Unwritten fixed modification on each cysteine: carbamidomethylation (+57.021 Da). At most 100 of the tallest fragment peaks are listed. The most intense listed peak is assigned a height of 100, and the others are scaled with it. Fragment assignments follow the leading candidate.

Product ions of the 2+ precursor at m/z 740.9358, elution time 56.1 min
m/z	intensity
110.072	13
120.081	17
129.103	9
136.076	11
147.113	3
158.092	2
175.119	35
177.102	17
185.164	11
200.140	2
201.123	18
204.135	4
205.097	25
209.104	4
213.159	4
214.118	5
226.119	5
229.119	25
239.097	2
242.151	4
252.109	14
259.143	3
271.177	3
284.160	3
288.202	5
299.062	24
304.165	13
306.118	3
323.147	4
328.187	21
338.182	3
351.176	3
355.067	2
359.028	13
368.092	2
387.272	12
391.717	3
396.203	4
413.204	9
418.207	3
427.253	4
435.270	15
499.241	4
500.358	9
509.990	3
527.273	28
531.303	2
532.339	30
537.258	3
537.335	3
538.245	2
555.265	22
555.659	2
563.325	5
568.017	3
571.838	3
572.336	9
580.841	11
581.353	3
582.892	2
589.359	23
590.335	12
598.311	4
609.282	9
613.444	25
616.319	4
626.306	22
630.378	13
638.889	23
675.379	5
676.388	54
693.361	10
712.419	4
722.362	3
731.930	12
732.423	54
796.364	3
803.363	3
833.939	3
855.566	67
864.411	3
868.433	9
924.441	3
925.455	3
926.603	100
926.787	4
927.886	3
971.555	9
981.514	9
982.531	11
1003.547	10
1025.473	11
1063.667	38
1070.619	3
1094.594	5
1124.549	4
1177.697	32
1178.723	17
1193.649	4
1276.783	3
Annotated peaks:
- 926.603: y8+
- 855.566: y7+
- 732.423: parent-NH3++
- 1063.667: y9+
- 175.119: y1+
- 1177.697: y10+
- 532.339: y9++
- 527.273: a5+
- 613.444: y5+
- 205.097: b2+
- 638.889: y11++
- 589.359: y10++
- 555.265: b5+
- 626.306: b6+
- 177.102: a2+
- 120.081: immonium F
- 252.109: internal-NH
- 304.165: b3+
- 110.072: immonium H
- 630.378: y11-NH3++
- 731.930: parent-H2O++
- 387.272: y3+
- 185.164: internal-LV-CO
- 580.841: y10-NH3++
- 609.282: b6-NH3+
- 868.433: b8+
- 500.358: y4+
- 981.514: b9+
- 214.118: internal-VN
- 288.202: y2+
- 1094.594: b10+
- 712.419: y12++
- 598.311: a6+
- 209.104: internal-HA
- 323.147: internal-NHA
- 1193.649: b11+
- 427.253: internal-ALEL
- 213.159: internal-LV
- 351.176: internal-VNH
- 1276.783: y11+
- 537.258: b5-H2O+
- 722.362: b7-NH3+
- 271.177: y2-NH3+
- 418.207: b4+
- 538.245: b5-NH3+
- 158.092: y1-NH3+
Interpretation: GFVNHALELLVIR
Chance of being right: 99%
Formula: C69H113N19O17 | Theoretical neutral mass: 1479.8562 Da | Bonds covered: 11 of 12 | Source protein: Guanylate cyclase soluble subunit beta-1 (GUCY1B1, Q02153) | Residues: 3-15 | Order taken from the database: L7-E8

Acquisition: The sample originates from Homo sapiens. Ion dissociation was performed by HCD.